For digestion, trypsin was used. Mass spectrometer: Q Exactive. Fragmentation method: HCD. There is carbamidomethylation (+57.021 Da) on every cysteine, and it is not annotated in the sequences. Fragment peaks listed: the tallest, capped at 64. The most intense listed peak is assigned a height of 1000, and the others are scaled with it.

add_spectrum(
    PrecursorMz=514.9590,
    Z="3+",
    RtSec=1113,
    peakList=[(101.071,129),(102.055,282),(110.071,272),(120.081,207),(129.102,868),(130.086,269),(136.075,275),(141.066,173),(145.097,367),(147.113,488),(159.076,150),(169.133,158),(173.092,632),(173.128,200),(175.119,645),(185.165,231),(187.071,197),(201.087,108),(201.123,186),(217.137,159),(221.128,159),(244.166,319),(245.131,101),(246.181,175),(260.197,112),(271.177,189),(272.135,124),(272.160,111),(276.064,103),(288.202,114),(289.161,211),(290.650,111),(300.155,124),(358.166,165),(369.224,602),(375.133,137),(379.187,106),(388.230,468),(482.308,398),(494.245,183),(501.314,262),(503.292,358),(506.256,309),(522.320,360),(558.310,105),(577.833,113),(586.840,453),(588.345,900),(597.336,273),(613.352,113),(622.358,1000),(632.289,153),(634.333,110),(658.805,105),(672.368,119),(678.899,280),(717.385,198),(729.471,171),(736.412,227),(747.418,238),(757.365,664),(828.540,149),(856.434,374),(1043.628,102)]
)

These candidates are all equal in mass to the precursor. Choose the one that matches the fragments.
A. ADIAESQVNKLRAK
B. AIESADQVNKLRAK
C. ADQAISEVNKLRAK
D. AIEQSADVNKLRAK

A; ADIAESQVNKLRAK. Per candidate, the matched b and y ions number 11 for A, 4 for B, 6 for C and 4 for D.

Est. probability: 99%
Assignments: 147.113 [y1], 729.471 [y6], 828.540 [y7], 1043.628 [y9], 522.320 [y9(2+)], 586.840 [y10(2+)], 622.358 [y11(2+)], 678.899 [y12(2+)], 736.412 [y13(2+)], 187.071 [b2], 300.155 [b3], 129.102 [y1-H2O], 130.086 [y1-NH3], 201.123 [y2-NH3], 577.833 [y10-H2O(2+)], 613.352 [y11-H2O(2+)], 159.076 [a2], 272.160 [a3], 101.071 [imm Q], 102.055 [imm E]
Probably mixed in: TAVCDIPPR (2+), giving 173.092 [b2], 175.119 [y1], 369.224 [y3], 482.308 [y4], 597.336 [y5], 757.365 [y6], 856.434 [y7]